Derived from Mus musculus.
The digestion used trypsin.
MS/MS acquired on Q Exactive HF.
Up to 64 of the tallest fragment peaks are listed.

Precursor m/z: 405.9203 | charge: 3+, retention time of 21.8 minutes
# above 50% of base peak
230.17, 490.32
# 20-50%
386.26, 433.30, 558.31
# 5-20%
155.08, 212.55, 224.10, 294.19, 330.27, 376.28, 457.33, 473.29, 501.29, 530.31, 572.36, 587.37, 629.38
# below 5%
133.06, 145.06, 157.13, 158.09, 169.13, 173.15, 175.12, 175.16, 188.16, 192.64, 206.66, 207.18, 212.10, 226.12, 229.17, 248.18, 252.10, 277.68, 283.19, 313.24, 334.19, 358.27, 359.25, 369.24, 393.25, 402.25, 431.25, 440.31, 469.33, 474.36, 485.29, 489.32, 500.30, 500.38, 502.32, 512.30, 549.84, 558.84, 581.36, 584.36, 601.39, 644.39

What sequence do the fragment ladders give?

Precursor: m/z 405.9203; charge: 3+; neutral mass: 1214.739 Da.

y series, reading in from the C-terminus, initial value water plus a proton (19.018):
y1 376.28: +357.26 = K(+229.16)
y2 433.30: +57.02 = G
y3 490.32: +57.02 = G
y4 587.37: +97.05 = P
y5 644.39: +57.02 = G
What is left from the last y ion to MH+: 571.36 = residues not identified by this step

Reading the b ions from the N-terminus, with a proton (1.007) as the start:
b2 457.33: +456.32 = a gap that fits K(+229.16) + V (order open)
b3 572.36: +115.03 = D
b4 629.38: +57.02 = G

Partial sequence: <gap 456.32>DGPGGK[TMT6plex].

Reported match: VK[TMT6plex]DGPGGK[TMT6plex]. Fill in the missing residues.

- VK[TMT6plex]: calculated 456.326, observed 456.32
The peptide's calculated mass is 1214.739 Da.

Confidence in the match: 0.99
What each peak is: 155.08 -> internal-GP; 212.10 -> internal-GPG; 230.17 -> tag ion; 277.68 -> b3-H2O++; 294.19 -> y4++; 358.27 -> y1-H2O+; 359.25 -> y1-NH3+; 376.28 -> y1+; 433.30 -> y2+; 440.31 -> b2-NH3+; 457.33 -> b2+; 473.29 -> y3-NH3+; 490.32 -> y3+; 530.31 -> internal-K[TMT6plex]DG; 549.84 -> y7-H2O++; 558.84 -> y7++; 572.36 -> b3+; 587.37 -> y4+; 601.39 -> a4+; 629.38 -> b4+; 644.39 -> y5+